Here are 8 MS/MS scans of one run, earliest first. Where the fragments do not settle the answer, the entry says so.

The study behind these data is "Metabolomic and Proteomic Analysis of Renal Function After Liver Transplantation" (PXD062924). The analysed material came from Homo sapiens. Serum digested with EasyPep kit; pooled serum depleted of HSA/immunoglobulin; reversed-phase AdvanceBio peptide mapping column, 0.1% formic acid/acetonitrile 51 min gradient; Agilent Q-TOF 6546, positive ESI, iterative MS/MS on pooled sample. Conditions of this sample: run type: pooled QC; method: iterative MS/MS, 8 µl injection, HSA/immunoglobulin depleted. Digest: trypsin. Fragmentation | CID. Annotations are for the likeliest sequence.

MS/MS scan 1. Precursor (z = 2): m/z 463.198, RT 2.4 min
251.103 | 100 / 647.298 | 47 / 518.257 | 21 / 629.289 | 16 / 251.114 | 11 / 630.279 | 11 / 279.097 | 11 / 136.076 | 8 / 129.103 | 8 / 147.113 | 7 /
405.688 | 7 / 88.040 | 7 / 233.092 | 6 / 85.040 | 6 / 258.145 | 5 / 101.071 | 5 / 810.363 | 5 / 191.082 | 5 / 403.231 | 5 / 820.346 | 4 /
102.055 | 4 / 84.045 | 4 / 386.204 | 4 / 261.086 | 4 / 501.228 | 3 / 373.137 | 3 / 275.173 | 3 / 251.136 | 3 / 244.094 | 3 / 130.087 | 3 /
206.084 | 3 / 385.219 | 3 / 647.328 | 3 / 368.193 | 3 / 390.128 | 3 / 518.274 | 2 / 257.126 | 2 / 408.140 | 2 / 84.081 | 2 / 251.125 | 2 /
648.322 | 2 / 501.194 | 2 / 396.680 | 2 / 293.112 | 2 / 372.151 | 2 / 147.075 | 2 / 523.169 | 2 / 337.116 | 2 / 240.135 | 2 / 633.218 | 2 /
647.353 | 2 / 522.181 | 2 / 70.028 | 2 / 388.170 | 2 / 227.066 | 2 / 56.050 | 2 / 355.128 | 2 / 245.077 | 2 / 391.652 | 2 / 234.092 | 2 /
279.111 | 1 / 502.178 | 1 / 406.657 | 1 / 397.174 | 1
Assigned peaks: 147.113 is y1+ +K, 275.173 is y2+ +Q, 403.231 is y3+ +Q, 518.257 is y4+ +D, 647.298 is y5+ +E, 810.363 is y6+ +Y, 405.688 is y6++, 279.097 is b2+ +DY, 408.140 is b3+ +E, 523.169 is b4+ +D, 129.103 is y1-H2O+, 130.087 is y1-NH3+, 258.145 is y2-NH3+, 385.219 is y3-H2O+, 386.204 is y3-NH3+, 501.228 is y4-NH3+, 629.289 is y5-H2O+, 630.279 is y5-NH3+, 396.680 is y6-H2O++, 397.174 is y6-NH3++, 261.086 is b2-H2O+, 390.128 is b3-H2O+, 633.218 is b5-H2O+, 88.040 is a1+, 251.103 is a2+, 227.066 is int. ED-H2O, 244.094 is int. DQ, 245.077 is int. ED, 257.126 is int. QQ, 293.112 is int. YE, 355.128 is int. EDQ-H2O, 372.151 is int. DQQ, 373.137 is int. EDQ, 501.194 is int. EDQQ, 84.045 is E-H2O immonium, 84.081 is K-NH3 immonium, 101.071 is Q immonium, 102.055 is E immonium, 136.076 is Y immonium
Plausible peptides:
#1 DYEDQQK, probability 99%
Modifications: none | Explained intensity: 82% | Protein's organism: Homo sapiens | Measured neutral mass: 924.381 Da

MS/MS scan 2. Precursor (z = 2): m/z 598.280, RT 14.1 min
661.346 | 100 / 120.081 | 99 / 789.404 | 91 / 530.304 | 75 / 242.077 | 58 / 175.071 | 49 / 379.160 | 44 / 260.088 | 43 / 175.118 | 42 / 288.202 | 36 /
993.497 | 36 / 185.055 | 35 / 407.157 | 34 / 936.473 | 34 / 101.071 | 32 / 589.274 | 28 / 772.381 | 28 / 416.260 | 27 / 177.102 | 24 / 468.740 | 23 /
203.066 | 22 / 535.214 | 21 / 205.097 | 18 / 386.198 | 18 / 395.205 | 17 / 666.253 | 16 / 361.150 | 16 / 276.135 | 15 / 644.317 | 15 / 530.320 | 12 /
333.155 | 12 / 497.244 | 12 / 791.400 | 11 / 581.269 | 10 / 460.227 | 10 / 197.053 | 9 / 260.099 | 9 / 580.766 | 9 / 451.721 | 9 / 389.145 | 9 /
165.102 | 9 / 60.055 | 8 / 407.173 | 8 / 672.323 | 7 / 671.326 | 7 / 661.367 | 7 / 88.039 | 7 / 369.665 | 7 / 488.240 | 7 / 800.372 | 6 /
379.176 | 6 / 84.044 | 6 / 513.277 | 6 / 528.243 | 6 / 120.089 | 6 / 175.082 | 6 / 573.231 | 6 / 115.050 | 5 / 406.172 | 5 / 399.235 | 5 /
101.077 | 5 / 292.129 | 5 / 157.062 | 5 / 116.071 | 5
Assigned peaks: 175.118 is y1+ +R, 288.202 is y2+ +L, 416.260 is y3+ +Q, 530.304 is y4+ +N, 661.346 is y5+ +M, 789.404 is y6+ +Q, 395.205 is y6++, 936.473 is y7+ +F, 468.740 is y7++, 993.497 is y8+ +G, 497.244 is y8++, 203.066 is b2+ +DS, 260.088 is b3+ +G, 407.157 is b4+ +F, 535.214 is b5+ +Q, 666.253 is b6+ +M, 399.235 is y3-NH3+, 513.277 is y4-NH3+, 644.317 is y5-NH3+, 772.381 is y6-NH3+, 460.227 is y7-NH3++, 185.055 is b2-H2O+, 242.077 is b3-H2O+, 389.145 is b4-H2O+, 88.039 is a1+, 175.071 is a2+, 379.160 is a4+, 589.274 is p-H2O++, 177.102 is int. GF-CO, 205.097 is int. GF, 276.135 is int. FQ, 292.129 is int. SGF, 333.155 is int. GFQ, 407.173 is int. FQM, 84.044 is Q-NH3 immonium, 101.071 is Q immonium, 120.081 is F immonium
Plausible peptides:
#1 DSGFQMNQLR, probability 99%
Modifications: none | Explained intensity: 84% | Protein's organism: Homo sapiens | Measured neutral mass: 1194.545 Da

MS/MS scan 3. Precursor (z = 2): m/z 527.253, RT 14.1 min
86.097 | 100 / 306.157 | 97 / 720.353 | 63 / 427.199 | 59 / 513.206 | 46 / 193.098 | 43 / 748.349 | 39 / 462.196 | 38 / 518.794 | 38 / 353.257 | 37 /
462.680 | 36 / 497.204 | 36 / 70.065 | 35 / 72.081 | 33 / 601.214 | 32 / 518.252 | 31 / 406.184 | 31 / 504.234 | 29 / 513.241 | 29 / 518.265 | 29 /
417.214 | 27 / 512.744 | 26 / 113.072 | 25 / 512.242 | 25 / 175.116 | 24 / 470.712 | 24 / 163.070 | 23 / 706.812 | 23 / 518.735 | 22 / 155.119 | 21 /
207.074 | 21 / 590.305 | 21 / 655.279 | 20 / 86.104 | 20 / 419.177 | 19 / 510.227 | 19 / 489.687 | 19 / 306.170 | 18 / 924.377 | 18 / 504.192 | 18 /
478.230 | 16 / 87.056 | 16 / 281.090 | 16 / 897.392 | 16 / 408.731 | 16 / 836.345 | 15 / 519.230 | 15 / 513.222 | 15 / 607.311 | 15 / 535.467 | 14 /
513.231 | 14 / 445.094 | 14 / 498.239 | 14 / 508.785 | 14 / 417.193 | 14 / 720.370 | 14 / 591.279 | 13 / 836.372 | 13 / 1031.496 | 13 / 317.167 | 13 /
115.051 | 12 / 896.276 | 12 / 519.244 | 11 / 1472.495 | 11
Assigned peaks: no assignments
Plausible peptides: no peptide assigned
Measured neutral mass: 1052.491 Da

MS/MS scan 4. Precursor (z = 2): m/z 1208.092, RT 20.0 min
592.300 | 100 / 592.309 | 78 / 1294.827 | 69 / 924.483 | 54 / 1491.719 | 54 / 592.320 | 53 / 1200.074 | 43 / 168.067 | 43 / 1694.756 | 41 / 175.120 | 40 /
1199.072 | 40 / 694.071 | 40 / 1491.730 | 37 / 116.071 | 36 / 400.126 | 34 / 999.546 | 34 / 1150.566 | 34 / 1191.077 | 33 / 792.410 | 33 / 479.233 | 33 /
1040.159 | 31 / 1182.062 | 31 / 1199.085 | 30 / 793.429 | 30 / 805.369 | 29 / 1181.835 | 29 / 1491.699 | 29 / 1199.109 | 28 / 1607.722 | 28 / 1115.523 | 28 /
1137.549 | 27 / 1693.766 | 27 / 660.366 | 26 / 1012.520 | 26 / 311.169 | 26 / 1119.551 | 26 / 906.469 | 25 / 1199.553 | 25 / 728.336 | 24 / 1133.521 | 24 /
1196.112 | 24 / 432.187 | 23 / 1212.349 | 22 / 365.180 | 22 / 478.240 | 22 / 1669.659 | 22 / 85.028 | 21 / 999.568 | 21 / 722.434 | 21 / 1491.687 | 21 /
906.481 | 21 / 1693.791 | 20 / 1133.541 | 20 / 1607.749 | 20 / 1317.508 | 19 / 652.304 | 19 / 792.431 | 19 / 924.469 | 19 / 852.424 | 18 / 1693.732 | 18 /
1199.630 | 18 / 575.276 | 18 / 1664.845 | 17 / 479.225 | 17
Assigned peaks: 175.120 is y1+ +R, 652.304 is y5+, 852.424 is y7+ +VT, 1137.549 is y10+ +GVE, 1491.699 is y13+ +PEQ, 1693.766 is y15+ +SD, 924.483 is b9+, 1150.566 is b11+ +PE, 1119.551 is y10-H2O+, 365.180 is b4-NH3+, 478.240 is b5-H2O+, 479.225 is b5-NH3+, 592.309 is b6-NH3+, 792.431 is b8-NH3+, 906.469 is b9-H2O+, 1133.541 is b11-NH3+, 1199.085 is p-H2O++, 311.169 is int. PVN, 1694.756 is y15+ isotope
Plausible peptides:
#1 QGPVNLLSDPEQGVEVTGQYER, probability 90%
Modifications: none | Explained intensity: 29% | Protein's organism: Homo sapiens | Measured neutral mass: 2414.169 Da

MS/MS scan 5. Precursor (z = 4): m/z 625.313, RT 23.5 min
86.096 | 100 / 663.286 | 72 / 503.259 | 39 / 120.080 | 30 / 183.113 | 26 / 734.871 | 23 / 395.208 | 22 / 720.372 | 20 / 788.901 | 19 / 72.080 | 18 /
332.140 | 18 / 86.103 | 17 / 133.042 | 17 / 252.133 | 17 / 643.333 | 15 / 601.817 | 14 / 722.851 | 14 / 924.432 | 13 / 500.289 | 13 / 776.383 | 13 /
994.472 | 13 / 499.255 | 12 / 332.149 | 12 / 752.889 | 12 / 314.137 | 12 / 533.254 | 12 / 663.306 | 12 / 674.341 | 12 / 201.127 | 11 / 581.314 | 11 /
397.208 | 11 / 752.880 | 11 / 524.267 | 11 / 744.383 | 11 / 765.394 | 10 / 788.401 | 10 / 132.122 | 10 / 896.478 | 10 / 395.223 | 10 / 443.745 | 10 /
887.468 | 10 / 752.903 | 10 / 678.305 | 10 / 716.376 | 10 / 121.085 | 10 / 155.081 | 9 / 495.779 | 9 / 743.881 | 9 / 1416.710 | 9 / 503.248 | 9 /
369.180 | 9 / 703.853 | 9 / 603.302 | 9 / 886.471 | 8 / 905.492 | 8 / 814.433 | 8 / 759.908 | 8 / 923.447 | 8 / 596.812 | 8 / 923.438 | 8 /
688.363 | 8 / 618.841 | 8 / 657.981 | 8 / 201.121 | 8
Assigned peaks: 503.259 is y5+, 252.133 is y5++, 663.286 is y6+ +C[+57.0215], 332.149 is y6++, 776.383 is y7+ +I, 923.438 is y8+ +F, 994.472 is y9+ +A, 533.254 is y10++ +A, 752.889 is b15++, 788.401 is b16++ +A, 369.180 is b4-H2O+, 886.471 is b9-H2O+, 443.745 is b9-H2O++, 500.289 is b10-H2O++, 743.881 is b15-H2O++, 201.121 is a2+, 155.081 is int. PG, 72.080 is V immonium, 86.096 is L/I immonium, 120.080 is F immonium, 133.042 is C(cam) immonium, 744.383 is b15-H2O++ isotope, 788.901 is b16++ isotope
Plausible peptides:
#1 EVGTPHGIILDSVDAAFIC[+57.0215]PGSSR, probability 90%
Modifications: carbamidomethylation on C19 | Explained intensity: 49% | Protein's organism: Homo sapiens | Measured neutral mass: 2497.223 Da

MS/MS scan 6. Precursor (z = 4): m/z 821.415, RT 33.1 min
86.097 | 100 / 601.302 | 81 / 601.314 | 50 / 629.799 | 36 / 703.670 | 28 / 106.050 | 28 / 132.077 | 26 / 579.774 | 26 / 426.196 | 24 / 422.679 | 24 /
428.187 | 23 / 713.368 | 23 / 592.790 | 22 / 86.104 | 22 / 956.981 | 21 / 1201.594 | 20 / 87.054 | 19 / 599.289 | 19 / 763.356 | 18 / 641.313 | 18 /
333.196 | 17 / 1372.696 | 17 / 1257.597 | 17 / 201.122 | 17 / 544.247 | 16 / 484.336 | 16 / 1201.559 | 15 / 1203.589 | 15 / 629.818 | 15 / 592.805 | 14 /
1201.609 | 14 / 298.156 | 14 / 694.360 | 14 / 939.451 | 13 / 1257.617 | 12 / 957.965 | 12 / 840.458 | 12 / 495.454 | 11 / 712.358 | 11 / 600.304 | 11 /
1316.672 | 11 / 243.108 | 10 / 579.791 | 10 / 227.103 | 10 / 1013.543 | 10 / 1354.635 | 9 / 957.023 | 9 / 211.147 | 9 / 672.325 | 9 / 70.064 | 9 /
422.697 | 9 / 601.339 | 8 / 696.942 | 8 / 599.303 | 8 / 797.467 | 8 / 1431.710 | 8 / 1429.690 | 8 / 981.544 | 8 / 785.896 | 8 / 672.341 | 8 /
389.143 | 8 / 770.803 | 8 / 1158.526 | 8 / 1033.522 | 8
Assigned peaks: 333.196 is y2+ +WK, 763.356 is y6+, 1201.609 is y10+, 601.302 is y10++, 1429.690 is y12+ +DI, 956.981 is y16++, 1013.543 is y17++ +L, 1158.526 is b11+, 1257.597 is b12+ +V, 592.790 is y10-NH3++, 426.196 is b4-H2O+, 389.143 is int. SWD, 70.064 is P immonium, 86.097 is L/I immonium, 87.054 is N immonium
Plausible peptides:
#1 QDSLSSQNQLGVLPLSWDIPELVNMGQWK, probability 90%
Modifications: none | Explained intensity: 34% | Protein's organism: Homo sapiens | Measured neutral mass: 3281.631 Da

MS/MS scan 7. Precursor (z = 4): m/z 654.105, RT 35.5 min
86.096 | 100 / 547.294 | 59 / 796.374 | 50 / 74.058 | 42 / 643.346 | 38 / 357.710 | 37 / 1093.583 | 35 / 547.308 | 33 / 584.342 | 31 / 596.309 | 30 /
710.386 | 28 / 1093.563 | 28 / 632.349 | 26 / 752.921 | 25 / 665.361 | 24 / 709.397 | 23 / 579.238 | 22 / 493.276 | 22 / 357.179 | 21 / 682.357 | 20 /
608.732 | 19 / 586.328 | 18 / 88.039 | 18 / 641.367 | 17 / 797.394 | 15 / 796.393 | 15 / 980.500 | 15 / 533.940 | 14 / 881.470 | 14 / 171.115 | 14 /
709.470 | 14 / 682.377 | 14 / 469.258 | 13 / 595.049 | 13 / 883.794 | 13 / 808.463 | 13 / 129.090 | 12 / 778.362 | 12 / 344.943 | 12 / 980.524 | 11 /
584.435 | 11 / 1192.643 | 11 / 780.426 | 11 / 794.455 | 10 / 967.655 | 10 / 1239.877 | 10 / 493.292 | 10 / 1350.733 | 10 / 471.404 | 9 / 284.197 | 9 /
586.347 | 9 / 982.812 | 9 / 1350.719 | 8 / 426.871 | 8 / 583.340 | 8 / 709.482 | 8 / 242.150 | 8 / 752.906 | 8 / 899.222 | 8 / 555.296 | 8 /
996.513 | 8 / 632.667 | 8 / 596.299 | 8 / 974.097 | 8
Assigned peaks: 596.299 is y6+, 709.397 is y7+ +L, 780.426 is y8+ +A, 881.470 is y9+ +T, 996.513 is y10+ +D, 555.296 is y11++ +L, 1350.733 is y14+ +LGA, 493.276 is b4+, 796.393 is b7+ +TDS, 980.500 is b9+ +LA, 1093.583 is b10+ +L, 547.294 is b10++, 1192.643 is b11+ +V, 632.349 is b12++ +A, 752.921 is b15++ +LGA, 808.463 is y17-H2O++, 778.362 is b7-H2O+, 242.150 is int. ALG, 284.197 is int. ALV, 357.179 is int. GALD, 74.058 is T immonium, 86.096 is L/I immonium, 88.039 is D immonium, 797.394 is b7+ isotope
Plausible peptides:
#1 LHLETDSLALVALGALDTALYAAGSK, probability 90%
Modifications: none | Explained intensity: 44% | Measured neutral mass: 2612.391 Da

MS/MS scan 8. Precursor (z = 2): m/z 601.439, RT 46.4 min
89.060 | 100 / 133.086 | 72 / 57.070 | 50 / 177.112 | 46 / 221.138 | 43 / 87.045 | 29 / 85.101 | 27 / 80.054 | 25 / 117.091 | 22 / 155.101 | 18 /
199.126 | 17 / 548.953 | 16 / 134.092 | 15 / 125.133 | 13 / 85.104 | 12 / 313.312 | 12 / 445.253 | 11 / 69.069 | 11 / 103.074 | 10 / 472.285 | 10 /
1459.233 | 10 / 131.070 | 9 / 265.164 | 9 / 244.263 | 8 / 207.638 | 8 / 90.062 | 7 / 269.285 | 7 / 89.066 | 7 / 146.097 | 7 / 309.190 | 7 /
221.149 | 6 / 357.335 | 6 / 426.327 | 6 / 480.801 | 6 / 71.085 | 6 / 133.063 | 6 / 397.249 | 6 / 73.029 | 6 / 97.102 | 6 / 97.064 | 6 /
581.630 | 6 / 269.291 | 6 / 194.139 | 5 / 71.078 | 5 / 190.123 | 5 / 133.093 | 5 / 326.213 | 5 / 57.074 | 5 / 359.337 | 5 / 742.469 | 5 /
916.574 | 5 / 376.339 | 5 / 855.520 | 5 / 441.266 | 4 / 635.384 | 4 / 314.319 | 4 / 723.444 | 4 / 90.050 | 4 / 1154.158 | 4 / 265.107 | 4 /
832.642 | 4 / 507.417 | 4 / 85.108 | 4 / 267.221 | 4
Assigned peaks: no assignments
Plausible peptides: unknown
Measured neutral mass: 1200.863 Da